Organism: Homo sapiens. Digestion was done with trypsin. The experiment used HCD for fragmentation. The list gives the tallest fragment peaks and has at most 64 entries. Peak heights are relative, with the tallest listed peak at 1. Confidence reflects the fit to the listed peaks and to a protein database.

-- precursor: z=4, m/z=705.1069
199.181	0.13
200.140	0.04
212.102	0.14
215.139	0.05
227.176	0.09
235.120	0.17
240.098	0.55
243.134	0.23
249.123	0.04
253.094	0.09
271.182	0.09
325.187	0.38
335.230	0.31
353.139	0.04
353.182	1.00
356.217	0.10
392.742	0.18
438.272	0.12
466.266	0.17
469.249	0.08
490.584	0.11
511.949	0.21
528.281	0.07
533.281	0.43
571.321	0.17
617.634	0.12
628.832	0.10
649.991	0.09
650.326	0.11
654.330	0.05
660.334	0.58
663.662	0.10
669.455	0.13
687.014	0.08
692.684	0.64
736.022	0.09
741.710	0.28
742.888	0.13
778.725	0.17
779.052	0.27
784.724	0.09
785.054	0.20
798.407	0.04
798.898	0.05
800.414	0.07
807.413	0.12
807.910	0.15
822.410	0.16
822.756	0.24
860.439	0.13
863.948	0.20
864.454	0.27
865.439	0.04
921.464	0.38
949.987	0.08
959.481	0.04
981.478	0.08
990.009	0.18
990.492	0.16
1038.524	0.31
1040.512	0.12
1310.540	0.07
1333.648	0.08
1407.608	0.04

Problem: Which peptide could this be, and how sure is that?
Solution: [-17.0265]-QQLLEFPHDLEVEDLEDDIPRRK - confident, 99%

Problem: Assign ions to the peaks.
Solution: 669.455 = y5, 335.230 = y5++, 392.742 = y6++, 571.321 = y9++, 628.832 = y10++, 742.888 = y12++, 807.413 = y13++, 863.948 = y14++, 921.464 = y15++, 990.009 = y16++, 660.334 = y16+++, 1038.524 = y17++, 692.684 = y17+++, 741.710 = y18+++, 784.724 = y19+++, 822.410 = y20+++, 240.098 = b2, 353.182 = b3, 466.266 = b4, 1333.648 = b11, 798.407 = y13-H2O++, 798.898 = y13-NH3++, 981.478 = y16-NH3++, 212.102 = a2, 325.187 = a3, 438.272 = a4, 199.181 = int LL-CO, 215.139 = int LE-CO, 227.176 = int LL, 235.120 = int PH, 243.134 = int LE, 253.094 = int HD, 356.217 = int LLE, 785.054 = y19+++ 13C, 807.910 = y13++ 13C, 864.454 = y14++ 13C

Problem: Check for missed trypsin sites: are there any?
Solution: The sequence shows 2: after R21 and R22.

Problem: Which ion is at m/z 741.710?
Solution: The peak at m/z 741.710 comes from y18+++, that is, the last 18 residues (FPHDLEVEDLEDDIPRRK), charge 3+.

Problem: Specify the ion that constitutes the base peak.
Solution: Ion: b3. m/z: 353.182. Corresponds to the first 3 residues (QQL), charge 1+.